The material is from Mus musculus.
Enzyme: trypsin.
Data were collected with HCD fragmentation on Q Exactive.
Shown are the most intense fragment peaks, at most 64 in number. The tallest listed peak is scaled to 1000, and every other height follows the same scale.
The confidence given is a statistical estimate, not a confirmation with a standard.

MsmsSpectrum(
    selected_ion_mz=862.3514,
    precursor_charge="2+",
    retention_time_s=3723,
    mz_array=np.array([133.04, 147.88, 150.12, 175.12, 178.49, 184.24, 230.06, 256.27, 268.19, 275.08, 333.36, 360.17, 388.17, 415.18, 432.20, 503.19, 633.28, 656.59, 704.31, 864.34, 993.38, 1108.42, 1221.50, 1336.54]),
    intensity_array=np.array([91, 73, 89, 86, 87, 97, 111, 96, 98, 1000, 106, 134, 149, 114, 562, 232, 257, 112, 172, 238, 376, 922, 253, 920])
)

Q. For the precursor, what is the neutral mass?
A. M = (m/z − 1.00728) × 2 = 1722.688 Da.

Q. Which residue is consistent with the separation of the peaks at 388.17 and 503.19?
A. Difference 115.02, in line with aspartate (D) (residue mass 115.03).

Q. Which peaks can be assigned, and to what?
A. 175.12 is y(1) | 432.20 is y(3) | 633.28 is y(5) | 704.31 is y(6) | 864.34 is y(7) | 993.38 is y(8) | 1108.42 is y(9) | 1221.50 is y(10) | 1336.54 is y(11) | 275.08 is b(2) | 388.17 is b(3) | 503.19 is b(4) | 415.18 is y(3)-NH3 | 133.04 is a(1) | 360.17 is a(3)

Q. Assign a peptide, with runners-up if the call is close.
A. C(+57.02)NIDIDEC(+57.02)ASNPC(+57.02)R
Estimated confidence: almost certain, 99%

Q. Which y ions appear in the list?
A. y1, y3, y5, y6, y7, y8, y9, y10 and y11.

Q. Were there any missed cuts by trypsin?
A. None.

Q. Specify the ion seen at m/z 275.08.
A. Ion: b(2). m/z: 275.08. Corresponds to the first 2 residues (CN), charge 1+.

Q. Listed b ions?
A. b2, b3 and b4.